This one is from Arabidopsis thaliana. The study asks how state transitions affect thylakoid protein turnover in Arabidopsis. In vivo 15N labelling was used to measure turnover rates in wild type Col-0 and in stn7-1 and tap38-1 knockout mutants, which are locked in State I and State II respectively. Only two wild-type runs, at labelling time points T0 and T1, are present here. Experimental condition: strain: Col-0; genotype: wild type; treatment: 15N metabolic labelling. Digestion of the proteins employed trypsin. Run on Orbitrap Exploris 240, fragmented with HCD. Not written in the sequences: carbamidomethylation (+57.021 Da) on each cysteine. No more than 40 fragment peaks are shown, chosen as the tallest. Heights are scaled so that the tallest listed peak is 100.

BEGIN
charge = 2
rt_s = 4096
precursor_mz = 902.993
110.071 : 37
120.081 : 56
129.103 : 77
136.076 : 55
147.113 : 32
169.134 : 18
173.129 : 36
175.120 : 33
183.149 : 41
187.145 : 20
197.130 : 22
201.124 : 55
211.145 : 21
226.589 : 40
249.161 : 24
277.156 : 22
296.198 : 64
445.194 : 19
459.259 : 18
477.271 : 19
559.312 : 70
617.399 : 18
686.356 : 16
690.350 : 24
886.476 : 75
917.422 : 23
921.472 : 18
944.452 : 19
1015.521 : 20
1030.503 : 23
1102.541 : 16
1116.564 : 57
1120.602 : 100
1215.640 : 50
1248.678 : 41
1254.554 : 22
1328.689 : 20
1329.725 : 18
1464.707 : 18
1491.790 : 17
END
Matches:
#1 VTIYIVTEPVMPLSDK (prob. 99%)
Formula: C83H137N17O25S
Bond coverage: 10 of 15
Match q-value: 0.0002
Observed mass: 1803.971 Da
Order taken from the database: V1-T2, P9-V10, P12-D15
Fragment annotation:
y1-H2O+: 129.10
Imm-Y: 136.08
y1+: 147.11
int PV-CO: 169.13
a2+: 173.13
int PL-CO: 183.15
int PV: 197.13
b2+: 201.12
int PL: 211.15
int IY-CO: 249.16
int IY: 277.16
b3-H2O+: 296.20
b4-H2O+: 459.26
b4+: 477.27
y5+: 559.31
y6+: 690.35
y8+: 886.48
y9+: 1015.52
y10+: 1116.56
y11+: 1215.64
y13+: 1491.79